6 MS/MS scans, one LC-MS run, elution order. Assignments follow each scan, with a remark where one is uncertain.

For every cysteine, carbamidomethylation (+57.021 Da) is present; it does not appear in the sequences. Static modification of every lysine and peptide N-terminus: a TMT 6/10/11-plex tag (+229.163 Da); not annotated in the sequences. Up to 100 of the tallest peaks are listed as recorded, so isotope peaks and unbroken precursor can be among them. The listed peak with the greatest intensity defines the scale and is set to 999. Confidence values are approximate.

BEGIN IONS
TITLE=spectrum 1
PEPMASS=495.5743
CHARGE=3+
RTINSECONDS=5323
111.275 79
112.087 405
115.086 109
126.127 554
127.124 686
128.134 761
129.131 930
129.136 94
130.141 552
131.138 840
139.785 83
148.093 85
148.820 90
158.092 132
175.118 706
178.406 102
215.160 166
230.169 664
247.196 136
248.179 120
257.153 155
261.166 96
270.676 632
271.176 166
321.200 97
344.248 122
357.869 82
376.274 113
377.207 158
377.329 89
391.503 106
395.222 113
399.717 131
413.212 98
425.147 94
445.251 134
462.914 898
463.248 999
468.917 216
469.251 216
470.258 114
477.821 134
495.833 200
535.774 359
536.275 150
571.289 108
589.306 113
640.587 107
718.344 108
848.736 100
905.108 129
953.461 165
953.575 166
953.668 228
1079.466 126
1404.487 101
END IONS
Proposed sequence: no reliable match

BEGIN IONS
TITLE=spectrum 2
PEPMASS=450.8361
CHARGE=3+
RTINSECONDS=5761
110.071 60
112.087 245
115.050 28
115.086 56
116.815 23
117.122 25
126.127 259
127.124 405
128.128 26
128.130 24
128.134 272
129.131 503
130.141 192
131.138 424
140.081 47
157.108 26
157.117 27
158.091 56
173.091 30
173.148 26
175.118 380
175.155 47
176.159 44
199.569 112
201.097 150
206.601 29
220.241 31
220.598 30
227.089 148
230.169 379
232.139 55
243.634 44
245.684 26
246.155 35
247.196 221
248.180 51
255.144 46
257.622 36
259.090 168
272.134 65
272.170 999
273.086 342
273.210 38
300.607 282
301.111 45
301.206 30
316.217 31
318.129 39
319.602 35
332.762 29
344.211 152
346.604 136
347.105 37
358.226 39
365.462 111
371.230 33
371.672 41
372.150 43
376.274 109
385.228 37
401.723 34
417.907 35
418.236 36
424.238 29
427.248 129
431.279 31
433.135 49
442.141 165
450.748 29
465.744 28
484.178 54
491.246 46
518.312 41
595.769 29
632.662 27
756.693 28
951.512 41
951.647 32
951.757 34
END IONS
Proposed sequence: no confident match

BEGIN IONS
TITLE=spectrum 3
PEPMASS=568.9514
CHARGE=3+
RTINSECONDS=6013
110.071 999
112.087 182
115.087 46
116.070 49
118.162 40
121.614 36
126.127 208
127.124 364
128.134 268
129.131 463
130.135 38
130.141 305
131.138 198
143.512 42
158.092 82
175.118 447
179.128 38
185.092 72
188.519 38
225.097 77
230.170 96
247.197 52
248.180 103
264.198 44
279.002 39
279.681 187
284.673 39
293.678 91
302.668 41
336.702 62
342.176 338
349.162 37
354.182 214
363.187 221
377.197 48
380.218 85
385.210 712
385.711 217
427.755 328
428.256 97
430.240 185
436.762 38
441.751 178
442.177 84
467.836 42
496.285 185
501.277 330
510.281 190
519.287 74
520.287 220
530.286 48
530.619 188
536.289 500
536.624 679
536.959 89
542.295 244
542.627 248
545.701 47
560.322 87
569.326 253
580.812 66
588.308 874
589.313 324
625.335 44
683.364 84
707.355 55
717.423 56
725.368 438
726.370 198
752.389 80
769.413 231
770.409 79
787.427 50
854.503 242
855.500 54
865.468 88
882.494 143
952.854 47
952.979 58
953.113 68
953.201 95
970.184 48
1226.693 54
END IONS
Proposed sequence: RAENS[+79.9663]IHSAAPSR (98%)
Peak annotations:
  110.071 imm H
  112.087 imm R-NH3
  126.127 tag reporter
  127.124 tag reporter
  128.134 tag reporter
  129.131 tag reporter
  130.135 tag reporter
  130.141 tag reporter
  131.138 tag reporter
  158.092 y1-NH3
  175.118 y1
  185.092 PS internal
  225.097 HS internal
  230.170 tag ion
  284.673 b3-H2O++
  293.678 b3++
  342.176 y3-NH3
  354.182 y7-H2O++
  363.187 y7++
  385.210 b5-H3PO4++
  385.711 b5-H3PO4++ M+1
  430.240 y4
  441.751 b6-H3PO4++
  501.277 y5
  510.281 b7-H3PO4++
  536.289 precursor-H3PO4+++
  536.624 precursor-H3PO4+++ M+1
  536.959 precursor-H3PO4+++ M+2
  588.308 y6
  589.313 y6 M+1
  683.364 b4-NH3
  707.355 y7-H2O
  725.368 y7
  726.370 y7 M+1
  769.413 b5-H3PO4
  882.494 b6-H3PO4

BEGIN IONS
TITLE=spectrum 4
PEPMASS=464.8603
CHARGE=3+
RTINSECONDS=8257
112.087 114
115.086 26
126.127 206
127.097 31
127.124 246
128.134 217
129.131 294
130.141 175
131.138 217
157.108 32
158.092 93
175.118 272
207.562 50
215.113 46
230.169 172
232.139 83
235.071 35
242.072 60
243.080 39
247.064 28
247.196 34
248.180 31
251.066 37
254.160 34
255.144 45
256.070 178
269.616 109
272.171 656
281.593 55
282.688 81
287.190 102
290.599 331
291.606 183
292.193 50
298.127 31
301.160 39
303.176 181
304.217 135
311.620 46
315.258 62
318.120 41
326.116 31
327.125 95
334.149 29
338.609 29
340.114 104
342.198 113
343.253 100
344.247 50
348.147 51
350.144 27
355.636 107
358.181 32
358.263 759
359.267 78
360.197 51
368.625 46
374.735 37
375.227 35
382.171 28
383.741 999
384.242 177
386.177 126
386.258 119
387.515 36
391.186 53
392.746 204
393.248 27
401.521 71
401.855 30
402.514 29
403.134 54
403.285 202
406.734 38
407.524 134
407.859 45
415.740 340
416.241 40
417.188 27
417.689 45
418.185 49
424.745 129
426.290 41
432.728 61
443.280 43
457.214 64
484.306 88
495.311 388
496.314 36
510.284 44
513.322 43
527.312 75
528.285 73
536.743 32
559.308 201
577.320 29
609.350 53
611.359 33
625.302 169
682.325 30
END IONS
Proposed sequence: unidentified

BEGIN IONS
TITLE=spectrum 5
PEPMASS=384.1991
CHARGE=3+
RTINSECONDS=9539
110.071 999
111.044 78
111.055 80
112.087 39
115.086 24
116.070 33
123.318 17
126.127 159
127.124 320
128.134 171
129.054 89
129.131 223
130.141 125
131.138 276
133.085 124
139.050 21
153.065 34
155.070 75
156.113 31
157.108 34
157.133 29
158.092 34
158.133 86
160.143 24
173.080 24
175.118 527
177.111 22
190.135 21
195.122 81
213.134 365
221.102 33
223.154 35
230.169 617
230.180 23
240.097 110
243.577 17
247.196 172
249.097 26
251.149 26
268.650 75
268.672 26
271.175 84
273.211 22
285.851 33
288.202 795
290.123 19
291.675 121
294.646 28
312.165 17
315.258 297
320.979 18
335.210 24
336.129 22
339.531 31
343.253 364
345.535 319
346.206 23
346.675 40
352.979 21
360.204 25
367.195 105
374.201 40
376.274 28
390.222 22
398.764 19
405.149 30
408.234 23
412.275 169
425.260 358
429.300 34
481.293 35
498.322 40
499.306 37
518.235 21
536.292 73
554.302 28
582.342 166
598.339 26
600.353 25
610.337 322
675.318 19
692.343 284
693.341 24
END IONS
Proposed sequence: LSS[+79.9663]EHLR (75%) or LS[+79.9663]SEHLR (20%)
Localization is not certain.
Peak annotations (top candidate):
  110.071 imm H
  112.087 imm R-NH3
  126.127 tag reporter
  127.124 tag reporter
  128.134 tag reporter
  129.131 tag reporter
  130.141 tag reporter
  131.138 tag reporter
  157.108 y1-H2O
  158.092 y1-NH3
  175.118 y1
  213.134 y3++
  223.154 HL-CO internal
  230.169 tag ion
  251.149 HL internal
  268.650 y4-H2O++
  271.175 y2-NH3
  288.202 y2
  312.165 y5-H3PO4++
  315.258 a1
  343.253 b1
  408.234 y3-NH3
  412.275 b2-H2O
  425.260 y3
  499.306 b3-H3PO4
  536.292 y4-H2O
  554.302 y4

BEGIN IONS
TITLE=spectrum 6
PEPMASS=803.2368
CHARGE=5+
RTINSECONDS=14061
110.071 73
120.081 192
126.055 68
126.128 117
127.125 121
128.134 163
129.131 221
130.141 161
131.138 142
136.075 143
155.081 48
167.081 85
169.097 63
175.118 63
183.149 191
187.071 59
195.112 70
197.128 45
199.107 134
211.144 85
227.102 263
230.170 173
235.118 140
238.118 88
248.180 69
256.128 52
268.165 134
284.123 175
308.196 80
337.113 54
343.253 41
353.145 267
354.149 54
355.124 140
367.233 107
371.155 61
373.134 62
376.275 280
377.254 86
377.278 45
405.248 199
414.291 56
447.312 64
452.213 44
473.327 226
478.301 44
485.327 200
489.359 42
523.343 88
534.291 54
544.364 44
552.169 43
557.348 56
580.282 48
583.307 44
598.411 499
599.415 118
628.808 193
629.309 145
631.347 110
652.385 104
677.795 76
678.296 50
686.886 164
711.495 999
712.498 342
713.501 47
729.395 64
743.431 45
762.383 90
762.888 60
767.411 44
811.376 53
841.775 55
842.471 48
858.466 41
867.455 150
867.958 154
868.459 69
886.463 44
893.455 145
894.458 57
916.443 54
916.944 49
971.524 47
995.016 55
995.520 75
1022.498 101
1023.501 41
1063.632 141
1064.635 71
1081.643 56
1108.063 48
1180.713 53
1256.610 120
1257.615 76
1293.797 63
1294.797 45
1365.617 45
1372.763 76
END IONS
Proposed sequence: none found

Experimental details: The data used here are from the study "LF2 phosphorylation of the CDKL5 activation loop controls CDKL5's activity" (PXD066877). Organism of origin: Chlamydomonas reinhardtii. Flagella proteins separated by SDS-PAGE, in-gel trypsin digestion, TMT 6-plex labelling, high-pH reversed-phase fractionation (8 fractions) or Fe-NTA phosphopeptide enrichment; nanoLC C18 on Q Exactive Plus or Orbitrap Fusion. Recorded for this sample: method: TMT 6-plex, Q Exactive Plus. The digest was prepared with trypsin. Spectra were acquired by HCD fragmentation.